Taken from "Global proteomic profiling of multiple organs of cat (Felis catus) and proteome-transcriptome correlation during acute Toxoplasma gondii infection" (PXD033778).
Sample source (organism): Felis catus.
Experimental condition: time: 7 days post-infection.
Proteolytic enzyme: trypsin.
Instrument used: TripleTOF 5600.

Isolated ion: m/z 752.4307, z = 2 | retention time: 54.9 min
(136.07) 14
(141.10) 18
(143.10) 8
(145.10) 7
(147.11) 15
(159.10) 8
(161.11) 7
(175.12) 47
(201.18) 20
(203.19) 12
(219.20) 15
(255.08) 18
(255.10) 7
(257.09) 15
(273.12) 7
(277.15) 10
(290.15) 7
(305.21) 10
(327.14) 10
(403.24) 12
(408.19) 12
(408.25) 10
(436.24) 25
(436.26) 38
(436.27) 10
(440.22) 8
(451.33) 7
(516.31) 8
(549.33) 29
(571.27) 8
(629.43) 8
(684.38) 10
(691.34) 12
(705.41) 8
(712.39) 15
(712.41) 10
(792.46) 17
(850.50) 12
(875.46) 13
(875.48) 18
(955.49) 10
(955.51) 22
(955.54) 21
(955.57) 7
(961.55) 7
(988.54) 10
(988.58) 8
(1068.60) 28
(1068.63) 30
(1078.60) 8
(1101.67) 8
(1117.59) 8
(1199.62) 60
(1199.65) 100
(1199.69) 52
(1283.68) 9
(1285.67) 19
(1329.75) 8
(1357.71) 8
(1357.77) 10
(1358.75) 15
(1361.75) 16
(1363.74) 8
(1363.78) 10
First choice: [iTRAQ8plex]-MIYYLLLDR
Assignment confidence: confident, 99%
Other contenders: -
Modifications: an iTRAQ 8-plex tag on the N-terminus | Molecular formula: C64[13C]7H114N15[15N]O17S | Monoisotopic mass: 1502.8474 Da | Error: -0.4 ppm | Bond coverage: 8 of 8 | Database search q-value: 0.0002 | Source protein: BR serine/threonine kinase 1 (BRSK1, A0ABI7YSG3) | Location: 407-415 | Protein's organism: Felis catus | Order not fixed by the main ion series: none
Marked peaks: y1 at 175.12; y2-NH3 at 273.12; y2 at 290.15; y3 at 403.24; b1 at 436.26; int(IYY) at 440.22; y4 at 516.31; b2 at 549.33; b3 at 712.41; y6 at 792.46; b4 at 875.46; y7 at 955.54; b5 at 988.54; y8 at 1068.60; b8 at 1329.75